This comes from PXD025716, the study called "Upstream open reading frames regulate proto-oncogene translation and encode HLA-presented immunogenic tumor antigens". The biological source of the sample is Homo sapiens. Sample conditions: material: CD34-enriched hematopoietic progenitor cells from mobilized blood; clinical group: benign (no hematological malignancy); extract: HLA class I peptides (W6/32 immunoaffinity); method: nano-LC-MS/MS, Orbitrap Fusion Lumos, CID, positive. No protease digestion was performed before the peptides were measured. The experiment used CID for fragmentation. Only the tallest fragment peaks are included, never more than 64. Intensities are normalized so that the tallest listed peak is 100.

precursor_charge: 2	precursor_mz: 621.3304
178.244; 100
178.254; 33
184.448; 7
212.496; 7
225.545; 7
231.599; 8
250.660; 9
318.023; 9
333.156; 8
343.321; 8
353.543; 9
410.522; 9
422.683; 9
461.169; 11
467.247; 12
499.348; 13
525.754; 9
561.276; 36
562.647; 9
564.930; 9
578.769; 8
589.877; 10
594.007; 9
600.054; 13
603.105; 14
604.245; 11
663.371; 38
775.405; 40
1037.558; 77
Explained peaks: 561.276 = y(4); 775.405 = y(6); 467.247 = b(4); 1037.558 = b(9); 663.371 = b(6)-18
Rank 1: [Gln->pyro-Glu]-QELLTIAERW
Match confidence: 90%
Mods: cyclisation to pyroglutamate on the N-terminus; Formula: C57H88N14O17; Share of listed intensity explained: 37%; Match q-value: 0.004; Order not shown by the fragments: Q1-L4, T5-I6, A7-R9